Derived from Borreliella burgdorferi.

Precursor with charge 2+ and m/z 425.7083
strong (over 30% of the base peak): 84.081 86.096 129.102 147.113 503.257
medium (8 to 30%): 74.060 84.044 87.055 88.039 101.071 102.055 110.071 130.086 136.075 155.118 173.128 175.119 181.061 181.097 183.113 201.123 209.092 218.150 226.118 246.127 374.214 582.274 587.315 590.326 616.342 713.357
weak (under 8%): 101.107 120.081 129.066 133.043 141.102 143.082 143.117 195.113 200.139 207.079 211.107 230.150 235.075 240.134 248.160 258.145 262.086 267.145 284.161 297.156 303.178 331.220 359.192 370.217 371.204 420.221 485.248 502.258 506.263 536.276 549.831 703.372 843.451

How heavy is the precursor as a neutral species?
849.402 Da, from (m/z − 1.00728) × 2.

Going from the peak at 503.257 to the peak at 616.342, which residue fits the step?
Peak-to-peak difference 113.085; matches leucine or isoleucine (L/I), residue mass 113.084.

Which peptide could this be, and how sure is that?
M[Oxidation]SIEAQR
Reliability: 0.99
Close rivals: -

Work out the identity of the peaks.
- y1, 175.119
- y2, 303.178
- y3, 374.214
- y4, 503.257
- y5, 616.342
- y6, 703.372
- b2, 235.075
- y4-H2O, 485.248
- b3-CH4SO, 284.161
- a2, 207.079
- imm. E-H2O, 84.044
- imm. L/I, 86.096
- imm. Q, 101.071
- imm. E, 102.055

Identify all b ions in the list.
b2.

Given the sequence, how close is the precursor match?
Calculated m/z 425.7080 implies an error of +0.7 ppm.